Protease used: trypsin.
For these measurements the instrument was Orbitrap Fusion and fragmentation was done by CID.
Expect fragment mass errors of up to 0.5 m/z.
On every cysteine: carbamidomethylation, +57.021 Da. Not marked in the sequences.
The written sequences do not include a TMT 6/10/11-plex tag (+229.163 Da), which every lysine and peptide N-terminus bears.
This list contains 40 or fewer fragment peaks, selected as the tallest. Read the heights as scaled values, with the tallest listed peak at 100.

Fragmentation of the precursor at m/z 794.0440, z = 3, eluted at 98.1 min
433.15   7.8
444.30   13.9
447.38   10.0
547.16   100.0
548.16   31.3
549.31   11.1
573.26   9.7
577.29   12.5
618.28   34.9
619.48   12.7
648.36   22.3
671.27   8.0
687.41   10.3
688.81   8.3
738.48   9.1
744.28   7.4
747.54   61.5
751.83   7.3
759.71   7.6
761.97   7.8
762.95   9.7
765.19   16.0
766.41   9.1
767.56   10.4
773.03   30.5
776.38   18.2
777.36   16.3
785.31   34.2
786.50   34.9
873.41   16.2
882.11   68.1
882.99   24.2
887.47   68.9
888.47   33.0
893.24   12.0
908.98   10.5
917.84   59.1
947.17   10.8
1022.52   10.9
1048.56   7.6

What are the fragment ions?
y4 at 547.16 | y5 at 618.28 | y6 at 765.19 | y7 at 893.24 | y7++ at 447.38 | y8 at 1022.52 | y11++ at 648.36 | y13++ at 747.54 | b3 at 573.26 | b4 at 687.41 | b5 at 786.50 | b6 at 887.47 | b12++ at 744.28 | b14++ at 882.11 | b15++ at 917.84 | y3-NH3 at 433.15 | y13-H2O++ at 738.48 | y4 iso1 at 548.16 | b6 iso1 at 888.47

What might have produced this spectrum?
1) MVLNVTPTDSAEQM(ox)APCDR [0.99]

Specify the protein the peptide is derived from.
Aminoacyl-histidine dipeptidase (PAPYR_8280, A0ABQ8UAY5), residues 300 to 318.

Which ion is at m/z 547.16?
The m/z 547.16 peak is y4, meaning the last 4 residues (PCDR), charge 1+.